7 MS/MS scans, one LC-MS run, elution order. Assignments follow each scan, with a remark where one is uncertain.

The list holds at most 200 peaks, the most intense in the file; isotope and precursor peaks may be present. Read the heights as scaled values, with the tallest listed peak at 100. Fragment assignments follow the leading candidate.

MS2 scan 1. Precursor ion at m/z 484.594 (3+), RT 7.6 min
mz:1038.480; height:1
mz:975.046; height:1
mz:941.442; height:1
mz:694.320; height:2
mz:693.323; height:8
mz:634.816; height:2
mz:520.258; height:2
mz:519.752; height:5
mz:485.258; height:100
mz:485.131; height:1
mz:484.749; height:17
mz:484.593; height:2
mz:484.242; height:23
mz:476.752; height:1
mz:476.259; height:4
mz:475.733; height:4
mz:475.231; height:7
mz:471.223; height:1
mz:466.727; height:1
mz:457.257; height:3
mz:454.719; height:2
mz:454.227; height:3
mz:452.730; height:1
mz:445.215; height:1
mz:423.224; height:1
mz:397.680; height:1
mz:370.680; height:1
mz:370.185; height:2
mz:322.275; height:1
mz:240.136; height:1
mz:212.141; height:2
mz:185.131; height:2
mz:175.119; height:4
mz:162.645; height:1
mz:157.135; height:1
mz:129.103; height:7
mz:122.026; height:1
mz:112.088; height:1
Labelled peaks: y1 at 175.119, y9 at 941.442, y9^2 at 471.223, y10 at 1038.480, y10^2 at 519.752, b2 at 185.131, a2 at 157.135, precursor^3 at 484.593, int(PAA) at 240.136, imm(R-NH3) at 112.088, y10^2 iso1 at 520.258
Peptide candidates:
1. LATKPAATDEHAAR	90%

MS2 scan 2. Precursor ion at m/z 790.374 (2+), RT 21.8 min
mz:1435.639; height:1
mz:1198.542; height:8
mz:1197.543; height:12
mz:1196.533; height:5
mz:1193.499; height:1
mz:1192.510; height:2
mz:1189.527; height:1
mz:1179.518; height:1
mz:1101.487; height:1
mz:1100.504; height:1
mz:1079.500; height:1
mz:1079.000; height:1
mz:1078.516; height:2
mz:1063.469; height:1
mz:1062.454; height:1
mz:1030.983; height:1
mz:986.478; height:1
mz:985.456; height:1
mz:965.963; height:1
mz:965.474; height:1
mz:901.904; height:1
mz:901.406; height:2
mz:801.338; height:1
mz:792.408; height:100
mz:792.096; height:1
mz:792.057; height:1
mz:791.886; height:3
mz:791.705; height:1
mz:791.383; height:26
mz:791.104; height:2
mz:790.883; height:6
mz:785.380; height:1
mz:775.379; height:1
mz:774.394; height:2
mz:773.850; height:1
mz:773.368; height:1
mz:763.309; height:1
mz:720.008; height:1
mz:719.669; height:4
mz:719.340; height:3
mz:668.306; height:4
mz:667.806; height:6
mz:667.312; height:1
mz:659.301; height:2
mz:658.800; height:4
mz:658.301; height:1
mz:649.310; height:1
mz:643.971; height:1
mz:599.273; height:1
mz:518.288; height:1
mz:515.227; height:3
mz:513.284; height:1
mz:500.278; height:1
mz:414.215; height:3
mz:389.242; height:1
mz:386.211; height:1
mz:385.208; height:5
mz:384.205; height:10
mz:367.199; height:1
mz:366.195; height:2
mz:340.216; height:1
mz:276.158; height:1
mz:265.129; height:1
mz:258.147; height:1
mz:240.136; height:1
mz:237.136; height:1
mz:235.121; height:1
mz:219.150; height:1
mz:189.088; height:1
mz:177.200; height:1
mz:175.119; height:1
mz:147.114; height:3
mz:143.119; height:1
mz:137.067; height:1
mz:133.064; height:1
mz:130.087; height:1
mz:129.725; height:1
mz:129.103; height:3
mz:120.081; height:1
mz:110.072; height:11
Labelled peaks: y1 at 147.114, y2 at 276.158, y3 at 389.242, y4 at 518.288, y10 at 1196.533, y11^2 at 667.312, b3 at 384.205, b9 at 1062.454, y1-H2O at 129.103, y1-NH3 at 130.087, y2-H2O at 258.147, y4-H2O at 500.278, y10-NH3 at 1179.518, y11-H2O^2 at 658.301, b3-H2O at 366.195, a2 at 219.150, imm(H) at 110.072, imm(F) at 120.081, b3-H2O iso1 at 367.199, b3 iso1 at 385.208, b3 iso2 at 386.211
Peptide candidates:
1. FVHPDTSYDELEK	90%

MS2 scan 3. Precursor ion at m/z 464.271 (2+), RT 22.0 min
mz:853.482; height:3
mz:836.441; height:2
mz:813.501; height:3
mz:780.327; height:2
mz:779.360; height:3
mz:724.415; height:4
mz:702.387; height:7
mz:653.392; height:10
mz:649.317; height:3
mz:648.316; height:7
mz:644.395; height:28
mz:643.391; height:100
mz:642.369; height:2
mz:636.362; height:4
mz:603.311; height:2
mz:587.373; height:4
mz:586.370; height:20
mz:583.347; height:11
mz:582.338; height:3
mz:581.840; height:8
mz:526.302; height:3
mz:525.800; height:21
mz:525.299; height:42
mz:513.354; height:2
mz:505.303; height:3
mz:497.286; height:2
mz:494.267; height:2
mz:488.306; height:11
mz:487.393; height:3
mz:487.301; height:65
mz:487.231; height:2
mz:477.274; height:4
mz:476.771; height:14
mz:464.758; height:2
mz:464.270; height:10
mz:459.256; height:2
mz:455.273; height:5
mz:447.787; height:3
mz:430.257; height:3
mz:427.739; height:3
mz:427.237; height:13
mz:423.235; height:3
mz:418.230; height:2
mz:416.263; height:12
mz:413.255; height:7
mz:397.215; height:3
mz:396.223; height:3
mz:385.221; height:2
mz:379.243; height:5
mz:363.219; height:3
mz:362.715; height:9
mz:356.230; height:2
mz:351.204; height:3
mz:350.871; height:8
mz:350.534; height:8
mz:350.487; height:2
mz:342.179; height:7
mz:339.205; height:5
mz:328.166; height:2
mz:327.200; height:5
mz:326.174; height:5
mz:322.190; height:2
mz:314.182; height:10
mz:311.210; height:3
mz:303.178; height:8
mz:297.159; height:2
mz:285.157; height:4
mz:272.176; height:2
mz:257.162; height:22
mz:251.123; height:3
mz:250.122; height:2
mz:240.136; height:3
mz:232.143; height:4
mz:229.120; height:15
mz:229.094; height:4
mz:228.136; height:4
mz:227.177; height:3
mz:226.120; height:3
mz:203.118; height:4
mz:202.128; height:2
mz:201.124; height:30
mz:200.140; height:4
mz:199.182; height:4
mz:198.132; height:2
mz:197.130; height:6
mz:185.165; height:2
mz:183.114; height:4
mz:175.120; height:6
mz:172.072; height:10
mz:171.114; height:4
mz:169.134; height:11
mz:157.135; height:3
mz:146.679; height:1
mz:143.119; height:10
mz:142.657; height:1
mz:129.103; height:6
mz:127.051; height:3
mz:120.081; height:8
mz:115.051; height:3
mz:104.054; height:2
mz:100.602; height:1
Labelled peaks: y1 at 175.120, y2 at 232.143, y3 at 303.178, y4 at 416.263, y5 at 487.301, y6 at 586.370, y7 at 643.391, y9 at 813.501, b2 at 115.051, b3 at 172.072, b4 at 285.157, b5 at 342.179, b6-H2O at 423.235, a4 at 257.162, a5 at 314.182, precursor-H2O^2 at 455.273, int(GGL) at 228.136, y5 iso1 at 488.306, y6 iso1 at 587.373, y7 iso1 at 644.395
Peptide candidates:
1. GGGLGVALAGR	90%

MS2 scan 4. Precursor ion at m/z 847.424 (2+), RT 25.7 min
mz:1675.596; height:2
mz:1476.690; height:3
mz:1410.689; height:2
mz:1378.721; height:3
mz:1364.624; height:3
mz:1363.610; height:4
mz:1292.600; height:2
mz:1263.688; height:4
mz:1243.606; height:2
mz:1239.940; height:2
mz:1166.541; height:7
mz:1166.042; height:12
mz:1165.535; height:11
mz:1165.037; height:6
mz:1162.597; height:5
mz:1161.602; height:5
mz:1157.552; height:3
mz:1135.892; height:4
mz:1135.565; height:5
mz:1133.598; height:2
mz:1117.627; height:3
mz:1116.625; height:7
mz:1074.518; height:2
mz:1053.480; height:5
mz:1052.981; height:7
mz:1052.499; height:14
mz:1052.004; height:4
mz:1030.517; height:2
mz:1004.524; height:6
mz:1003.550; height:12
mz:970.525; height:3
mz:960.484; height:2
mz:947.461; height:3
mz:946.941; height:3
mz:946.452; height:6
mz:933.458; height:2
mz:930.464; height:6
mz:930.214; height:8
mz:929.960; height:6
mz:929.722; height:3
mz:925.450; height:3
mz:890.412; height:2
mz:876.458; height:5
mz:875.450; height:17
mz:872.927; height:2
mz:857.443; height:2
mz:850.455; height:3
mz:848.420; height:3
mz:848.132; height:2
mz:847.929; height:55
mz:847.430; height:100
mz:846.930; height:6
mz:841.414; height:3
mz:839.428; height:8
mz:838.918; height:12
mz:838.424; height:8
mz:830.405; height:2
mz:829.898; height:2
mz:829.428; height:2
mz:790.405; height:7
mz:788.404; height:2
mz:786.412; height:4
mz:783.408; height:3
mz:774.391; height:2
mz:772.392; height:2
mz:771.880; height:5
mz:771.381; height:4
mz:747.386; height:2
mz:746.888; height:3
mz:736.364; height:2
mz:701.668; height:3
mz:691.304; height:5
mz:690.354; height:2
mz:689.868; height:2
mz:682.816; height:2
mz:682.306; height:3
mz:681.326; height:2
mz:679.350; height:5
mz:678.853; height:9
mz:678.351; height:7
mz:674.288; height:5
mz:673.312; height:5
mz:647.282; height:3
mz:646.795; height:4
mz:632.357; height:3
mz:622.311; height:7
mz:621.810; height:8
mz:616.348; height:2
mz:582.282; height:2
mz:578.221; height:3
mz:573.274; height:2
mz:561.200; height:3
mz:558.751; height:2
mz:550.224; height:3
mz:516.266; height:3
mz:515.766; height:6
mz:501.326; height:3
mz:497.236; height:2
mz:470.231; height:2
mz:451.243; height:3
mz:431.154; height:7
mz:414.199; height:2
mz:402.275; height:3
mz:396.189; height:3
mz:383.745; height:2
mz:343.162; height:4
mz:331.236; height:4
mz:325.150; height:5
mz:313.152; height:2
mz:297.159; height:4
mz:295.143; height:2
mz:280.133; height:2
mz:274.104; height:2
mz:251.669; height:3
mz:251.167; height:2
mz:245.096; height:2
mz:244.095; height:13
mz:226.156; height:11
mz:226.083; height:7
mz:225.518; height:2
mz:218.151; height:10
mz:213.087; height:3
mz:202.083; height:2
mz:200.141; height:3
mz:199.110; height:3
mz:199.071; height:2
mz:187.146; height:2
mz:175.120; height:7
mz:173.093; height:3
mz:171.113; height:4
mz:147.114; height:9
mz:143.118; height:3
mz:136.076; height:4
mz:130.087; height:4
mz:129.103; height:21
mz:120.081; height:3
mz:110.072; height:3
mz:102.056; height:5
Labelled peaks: y1 at 147.114, y2 at 218.151, y3 at 331.236, y4 at 402.275, y7 at 788.404, y8 at 875.450, y9 at 1003.550, y10 at 1116.625, y11 at 1263.688, y11^2 at 632.357, y12 at 1378.721, y12^2 at 689.868, y13^2 at 746.888, y14^2 at 790.405, b2 at 202.083, b4 at 431.154, b5 at 578.221, b6 at 691.304, b10^2 at 582.282, b11 at 1292.600, b11^2 at 646.795, b12 at 1363.610, b12^2 at 682.306, b13 at 1476.690, y1-H2O at 129.103, y1-NH3 at 130.087, y2-H2O at 200.141, y7-NH3 at 771.381, y8-H2O at 857.443, b5-NH3 at 561.200, b6-NH3 at 674.288, b10-H2O^2 at 573.274, b12-H2O^2 at 673.312, a5 at 550.224, precursor-H2O^2 at 838.424, precursor-NH3^2 at 838.918, precursor^2 at 847.430, imm(E) at 102.056, imm(F) at 120.081, y13^2 iso1 at 747.386, precursor-NH3^2 iso1 at 839.428, precursor^2 iso1 at 847.929, y8 iso1 at 876.458, y10 iso1 at 1117.627, b12 iso1 at 1364.624
Peptide candidates:
1. NSNDFLKSQEEALAK	99%

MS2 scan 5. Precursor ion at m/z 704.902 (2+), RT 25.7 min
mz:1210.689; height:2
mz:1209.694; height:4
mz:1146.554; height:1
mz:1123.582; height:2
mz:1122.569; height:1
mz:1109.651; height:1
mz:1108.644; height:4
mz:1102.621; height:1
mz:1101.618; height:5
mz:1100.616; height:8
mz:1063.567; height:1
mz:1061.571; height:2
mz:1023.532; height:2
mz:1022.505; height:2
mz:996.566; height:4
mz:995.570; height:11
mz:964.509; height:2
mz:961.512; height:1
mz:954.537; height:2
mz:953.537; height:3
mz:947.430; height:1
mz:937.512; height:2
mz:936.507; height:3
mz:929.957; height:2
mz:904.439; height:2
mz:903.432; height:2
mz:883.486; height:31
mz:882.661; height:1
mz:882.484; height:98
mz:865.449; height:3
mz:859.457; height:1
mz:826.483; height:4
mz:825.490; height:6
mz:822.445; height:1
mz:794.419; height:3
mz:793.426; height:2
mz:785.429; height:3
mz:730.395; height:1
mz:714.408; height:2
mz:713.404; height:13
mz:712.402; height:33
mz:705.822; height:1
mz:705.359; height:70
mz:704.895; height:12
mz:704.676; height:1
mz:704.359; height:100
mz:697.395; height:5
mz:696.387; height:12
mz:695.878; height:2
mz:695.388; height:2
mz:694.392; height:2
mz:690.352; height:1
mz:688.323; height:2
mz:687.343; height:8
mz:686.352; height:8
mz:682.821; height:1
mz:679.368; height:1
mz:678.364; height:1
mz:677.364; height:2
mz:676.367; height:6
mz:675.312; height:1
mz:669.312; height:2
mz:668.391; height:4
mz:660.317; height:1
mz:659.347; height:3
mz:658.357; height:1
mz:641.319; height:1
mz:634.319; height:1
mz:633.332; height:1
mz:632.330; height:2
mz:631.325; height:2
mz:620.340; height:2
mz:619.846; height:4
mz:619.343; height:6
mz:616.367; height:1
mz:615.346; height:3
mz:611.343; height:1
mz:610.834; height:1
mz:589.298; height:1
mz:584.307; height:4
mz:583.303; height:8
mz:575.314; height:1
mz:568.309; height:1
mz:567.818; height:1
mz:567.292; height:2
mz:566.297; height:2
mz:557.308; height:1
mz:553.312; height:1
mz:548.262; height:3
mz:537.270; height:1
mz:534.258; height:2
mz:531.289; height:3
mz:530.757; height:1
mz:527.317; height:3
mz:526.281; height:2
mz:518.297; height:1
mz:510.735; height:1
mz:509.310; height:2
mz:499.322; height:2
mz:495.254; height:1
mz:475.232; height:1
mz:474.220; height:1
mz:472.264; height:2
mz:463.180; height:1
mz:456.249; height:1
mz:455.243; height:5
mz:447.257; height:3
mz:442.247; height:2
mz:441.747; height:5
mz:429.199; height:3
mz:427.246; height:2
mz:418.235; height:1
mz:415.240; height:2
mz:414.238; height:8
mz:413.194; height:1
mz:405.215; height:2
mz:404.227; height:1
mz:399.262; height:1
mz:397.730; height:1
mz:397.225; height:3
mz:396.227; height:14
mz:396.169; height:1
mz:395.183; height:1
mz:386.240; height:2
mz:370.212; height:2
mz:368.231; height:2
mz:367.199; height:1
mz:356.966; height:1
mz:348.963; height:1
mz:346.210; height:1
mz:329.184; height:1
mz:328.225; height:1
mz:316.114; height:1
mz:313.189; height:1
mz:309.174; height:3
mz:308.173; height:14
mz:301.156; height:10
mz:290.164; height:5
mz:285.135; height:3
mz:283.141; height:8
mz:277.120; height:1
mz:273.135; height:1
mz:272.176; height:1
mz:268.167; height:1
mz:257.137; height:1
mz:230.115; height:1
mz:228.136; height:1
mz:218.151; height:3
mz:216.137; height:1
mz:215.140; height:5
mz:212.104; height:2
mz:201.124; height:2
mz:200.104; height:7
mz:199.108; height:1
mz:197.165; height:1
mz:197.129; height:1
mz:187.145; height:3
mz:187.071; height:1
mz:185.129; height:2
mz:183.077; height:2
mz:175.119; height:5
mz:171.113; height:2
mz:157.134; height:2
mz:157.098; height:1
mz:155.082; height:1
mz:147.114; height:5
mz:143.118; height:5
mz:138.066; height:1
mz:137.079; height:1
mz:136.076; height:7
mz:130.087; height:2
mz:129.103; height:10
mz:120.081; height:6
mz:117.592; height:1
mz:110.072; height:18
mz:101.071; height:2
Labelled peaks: y1 at 175.119, y8 at 785.429, y9 at 882.484, y9^2 at 441.747, y10 at 995.570, y11 at 1108.644, y12 at 1209.694, b2 at 200.104, b3 at 301.156, b4 at 414.238, b5 at 527.317, y9-NH3 at 865.449, b2-NH3 at 183.077, b3-H2O at 283.141, b4-H2O at 396.227, b5-H2O at 509.310, a4 at 386.240, precursor-NH3^2 at 696.387, int(GV-CO) at 129.103, int(PG) at 155.082, int(GV) at 157.098, int(TL-CO) at 187.145, int(PV) at 197.129, int(PGG) at 212.104, int(TL) at 215.140, int(QT) at 230.115, int(IPG) at 268.167, int(TLI) at 328.225, imm(Q) at 101.071, b4 iso1 at 415.240, y9^2 iso1 at 442.247, y9 iso1 at 883.486, y10 iso1 at 996.566, y11 iso1 at 1109.651, y12 iso1 at 1210.689
Peptide candidates:
1. AQTLIPGGVNSPVR	90%
Likely interfering peptide: GLHFQLPPATQAK, charge 2, m/z 704.39; its peaks: y1 at 147.114, b2 at 171.113, y2 at 218.151, b3 at 308.173, y3 at 346.210, y4 at 447.257, b4 at 455.243, y5 at 518.297, b5 at 583.303, y6 at 615.346, y7 at 712.402, y8 at 825.490, y10 at 1100.616

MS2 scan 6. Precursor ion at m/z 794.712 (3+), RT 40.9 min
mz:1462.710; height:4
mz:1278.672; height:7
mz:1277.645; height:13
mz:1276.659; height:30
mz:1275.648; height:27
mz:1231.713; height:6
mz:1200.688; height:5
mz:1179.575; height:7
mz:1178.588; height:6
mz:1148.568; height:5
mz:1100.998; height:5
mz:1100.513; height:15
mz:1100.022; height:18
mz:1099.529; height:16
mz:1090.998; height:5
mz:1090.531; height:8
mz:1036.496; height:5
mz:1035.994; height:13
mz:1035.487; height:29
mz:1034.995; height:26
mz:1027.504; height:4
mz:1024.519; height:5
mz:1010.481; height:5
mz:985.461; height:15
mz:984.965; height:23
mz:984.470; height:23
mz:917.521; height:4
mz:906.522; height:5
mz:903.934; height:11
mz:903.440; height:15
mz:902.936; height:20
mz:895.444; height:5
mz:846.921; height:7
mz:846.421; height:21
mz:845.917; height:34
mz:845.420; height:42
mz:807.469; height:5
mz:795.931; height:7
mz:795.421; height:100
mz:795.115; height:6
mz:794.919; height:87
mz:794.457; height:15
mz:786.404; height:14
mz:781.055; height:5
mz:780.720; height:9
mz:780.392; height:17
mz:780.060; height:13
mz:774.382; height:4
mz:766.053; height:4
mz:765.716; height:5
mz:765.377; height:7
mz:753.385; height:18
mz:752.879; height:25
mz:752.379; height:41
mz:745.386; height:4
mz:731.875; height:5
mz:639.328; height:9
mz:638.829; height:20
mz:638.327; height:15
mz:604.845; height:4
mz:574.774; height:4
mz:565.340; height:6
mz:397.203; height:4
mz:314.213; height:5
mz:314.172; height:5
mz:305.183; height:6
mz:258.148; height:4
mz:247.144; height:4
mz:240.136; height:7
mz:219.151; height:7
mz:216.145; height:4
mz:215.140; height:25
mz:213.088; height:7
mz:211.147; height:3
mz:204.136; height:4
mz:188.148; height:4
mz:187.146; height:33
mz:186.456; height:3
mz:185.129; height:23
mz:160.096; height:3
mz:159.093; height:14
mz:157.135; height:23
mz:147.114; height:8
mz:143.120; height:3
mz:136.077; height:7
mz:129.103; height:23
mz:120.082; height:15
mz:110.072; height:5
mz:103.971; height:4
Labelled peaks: y13^2 at 752.379, y14^2 at 845.420, y15^2 at 902.936, y16^2 at 984.470, y17^2 at 1034.995, y18^2 at 1099.529, b2 at 185.129, b3 at 314.172, y18-NH3^2 at 1090.998, b4-H2O at 397.203, a2 at 157.135, imm(Y) at 136.077, imm(W) at 159.093, imm(W) iso1 at 160.096, y13^2 iso1 at 752.879, y13^2 iso2 at 753.385, y14^2 iso1 at 845.917, y14^2 iso2 at 846.421, y14^2 iso3 at 846.921, y15^2 iso1 at 903.440, y15^2 iso2 at 903.934, y16^2 iso1 at 984.965, y16^2 iso2 at 985.461, y18^2 iso1 at 1100.022
Peptide candidates:
1. ALETYDWPGNIREMELMASR	90%

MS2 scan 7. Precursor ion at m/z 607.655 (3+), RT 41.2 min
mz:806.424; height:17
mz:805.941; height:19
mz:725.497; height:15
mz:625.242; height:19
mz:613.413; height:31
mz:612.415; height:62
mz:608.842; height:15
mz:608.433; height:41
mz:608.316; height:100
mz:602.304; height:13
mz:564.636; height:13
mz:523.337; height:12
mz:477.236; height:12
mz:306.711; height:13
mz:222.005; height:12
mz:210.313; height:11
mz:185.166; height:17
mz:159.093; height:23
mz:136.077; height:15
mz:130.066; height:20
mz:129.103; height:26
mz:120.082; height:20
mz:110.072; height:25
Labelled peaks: y6 at 612.415, y6^2 at 306.711, y7 at 725.497, b5 at 625.242, y1-H2O at 129.103, imm(H) at 110.072, imm(W) at 159.093
Peptide candidates:
1. HQPM[+15.9949]DWDGIIPALLAK	60%
2. something else	40%

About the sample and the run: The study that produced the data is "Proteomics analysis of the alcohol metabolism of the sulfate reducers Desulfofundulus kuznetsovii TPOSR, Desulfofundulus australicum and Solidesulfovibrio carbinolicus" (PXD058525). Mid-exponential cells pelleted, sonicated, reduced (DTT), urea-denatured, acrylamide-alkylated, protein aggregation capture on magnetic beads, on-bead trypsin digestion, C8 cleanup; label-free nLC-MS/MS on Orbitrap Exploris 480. The sample: material: cells; genotype: wild type; treatment: electron donor: methanol; dose: 20 mM; medium: sulfate basal medium with cobalt and vitamin B12; time: mid-exponential phase. Protein digestion was performed with trypsin. Run on Orbitrap Exploris 480, fragmented with HCD.